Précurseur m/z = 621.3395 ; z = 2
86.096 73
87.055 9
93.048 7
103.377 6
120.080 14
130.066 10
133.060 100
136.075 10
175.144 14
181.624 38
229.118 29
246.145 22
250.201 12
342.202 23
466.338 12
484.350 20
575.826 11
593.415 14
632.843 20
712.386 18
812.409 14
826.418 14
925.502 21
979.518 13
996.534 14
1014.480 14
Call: IDLIQENVAIN 99%
Mass error: -1.5 ppm
Explained intensity: 61%
Bonds covered: 7 of 10
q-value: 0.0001
Residues the ladder does not order: I1-D2, I4-E6
Fragment annotation:
ion	m/z
immonium L/I	86.096
immonium N	87.055
y1	133.060
b2	229.118
y2	246.145
b3	342.202
b6	712.386
b7	826.418
b8	925.502
b9-NH3	979.518
b9	996.534

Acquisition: Sample organism: Arabidopsis thaliana. Experimental condition: genotype: DCS1 overexpression (YFP tag); treatment: immunoprecipitation bait DCS1 (YFP tag). Digested with trypsin. Tandem mass spectra were obtained on Orbitrap Fusion by means of HCD fragmentation.